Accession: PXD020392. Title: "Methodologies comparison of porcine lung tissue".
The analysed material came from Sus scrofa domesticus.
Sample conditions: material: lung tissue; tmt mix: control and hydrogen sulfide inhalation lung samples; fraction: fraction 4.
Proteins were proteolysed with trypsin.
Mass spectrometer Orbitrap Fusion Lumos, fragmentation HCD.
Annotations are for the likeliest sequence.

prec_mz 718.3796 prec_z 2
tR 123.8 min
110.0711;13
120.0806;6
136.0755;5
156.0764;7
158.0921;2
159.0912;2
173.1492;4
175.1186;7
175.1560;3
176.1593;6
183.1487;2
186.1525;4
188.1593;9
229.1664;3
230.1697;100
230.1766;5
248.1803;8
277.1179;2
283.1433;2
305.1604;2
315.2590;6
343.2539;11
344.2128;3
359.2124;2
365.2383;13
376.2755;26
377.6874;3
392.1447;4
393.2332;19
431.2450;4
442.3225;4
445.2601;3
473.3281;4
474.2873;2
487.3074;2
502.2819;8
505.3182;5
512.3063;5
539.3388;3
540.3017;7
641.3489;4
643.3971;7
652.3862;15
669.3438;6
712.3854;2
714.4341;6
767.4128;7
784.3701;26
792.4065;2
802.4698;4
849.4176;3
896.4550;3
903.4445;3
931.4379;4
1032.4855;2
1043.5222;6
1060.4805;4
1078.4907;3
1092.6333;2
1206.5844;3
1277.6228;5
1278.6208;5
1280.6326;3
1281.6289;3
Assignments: y1 +K(tmt) at 376.2755, y2 +E at 505.3182, y3 +F at 652.3862, y4 +D at 767.4128, y5 +E at 896.4550, y6 +F at 1043.5222, b1 +(tmt)-Y at 393.2332, b2 +F at 540.3017, b3 +E at 669.3438, b4 +D at 784.3701, b5 +F at 931.4379, b6 +E at 1060.4805, y2-H2O at 487.3074, a1 at 365.2383, a2 at 512.3063, a3 at 641.3489, a5 at 903.4445, a6 at 1032.4855, internal FED at 392.1447, immonium F at 120.0806, immonium Y at 136.0755, tag ion at 230.1697
Ranked matches:
1. (tmt)-YFEDFEK(tmt)	firm
Modifications: a TMT 6/10/11-plex tag on the N-terminus and a TMT 6/10/11-plex tag on K7 | Calculated mass: 1434.7437 Da | Backbone bonds with an ion: 6 of 6 | Neutral mass: 1434.745 Da